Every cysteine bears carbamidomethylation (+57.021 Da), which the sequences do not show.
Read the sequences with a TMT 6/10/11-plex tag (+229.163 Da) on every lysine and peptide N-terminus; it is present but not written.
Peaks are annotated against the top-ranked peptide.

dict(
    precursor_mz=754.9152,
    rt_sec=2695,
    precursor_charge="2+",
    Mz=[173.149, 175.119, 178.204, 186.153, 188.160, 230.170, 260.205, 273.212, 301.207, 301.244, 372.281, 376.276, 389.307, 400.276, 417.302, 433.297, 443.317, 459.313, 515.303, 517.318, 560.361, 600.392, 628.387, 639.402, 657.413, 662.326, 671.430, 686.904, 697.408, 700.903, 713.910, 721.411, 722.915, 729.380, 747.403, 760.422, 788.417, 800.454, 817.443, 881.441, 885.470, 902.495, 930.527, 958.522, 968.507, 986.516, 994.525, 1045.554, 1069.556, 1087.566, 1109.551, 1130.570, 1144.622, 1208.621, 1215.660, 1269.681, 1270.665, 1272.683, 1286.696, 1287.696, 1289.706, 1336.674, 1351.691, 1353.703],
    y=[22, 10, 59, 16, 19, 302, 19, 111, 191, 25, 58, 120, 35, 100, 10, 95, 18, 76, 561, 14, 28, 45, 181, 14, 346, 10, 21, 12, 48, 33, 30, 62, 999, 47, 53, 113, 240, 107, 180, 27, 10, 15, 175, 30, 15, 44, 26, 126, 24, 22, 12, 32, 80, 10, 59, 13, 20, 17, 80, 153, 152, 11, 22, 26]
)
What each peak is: y1 (376.276), y4 (721.411), y5 (881.441), y6 (994.525), y7 (1109.551), y8 (1208.621), b1 (301.207), b2 (400.276), b3 (515.303), b4 (628.387), b5 (788.417), b6 (885.470), b7 (986.516), y2-CH4SO (459.313), y3-CH4SO (560.361), y4-CH4SO (657.413), y5-CH4SO (817.443), y6-CH4SO (930.527), y7-CH4SO (1045.554), y8-CH4SO (1144.622), b7-H2O (968.507), b8-CH4SO (1069.556), a1 (273.212), a2 (372.281), a4 (600.392), a5 (760.422), a7 (958.522), p-CH4SO++ (722.915), intact tag (230.170)
Likeliest peptide: AVDICPTM[+15.9949]K
Chance of being right: 99%
Modifications: oxidation on M8
Mass error: +0.9 ppm
Explained intensity: 76%
Species: Mus musculus
Neutral mass: 1507.816 Da
Order not shown by the fragments: none

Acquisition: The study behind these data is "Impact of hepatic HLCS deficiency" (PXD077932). Organism of origin: Mus musculus. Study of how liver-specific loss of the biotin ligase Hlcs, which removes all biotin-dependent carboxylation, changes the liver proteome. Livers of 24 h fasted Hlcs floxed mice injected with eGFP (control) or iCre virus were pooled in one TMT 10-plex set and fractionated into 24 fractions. Recorded for this sample: run type: fraction series; material: liver; genotype: Hlcs floxed; time: 24 h fasted; tmt mix: eGFP-injected control and iCre-injected Hlcs liver knockout; fraction: 3. Proteins were proteolysed with trypsin. The instrument was Orbitrap Fusion Lumos, and the fragmentation method was HCD.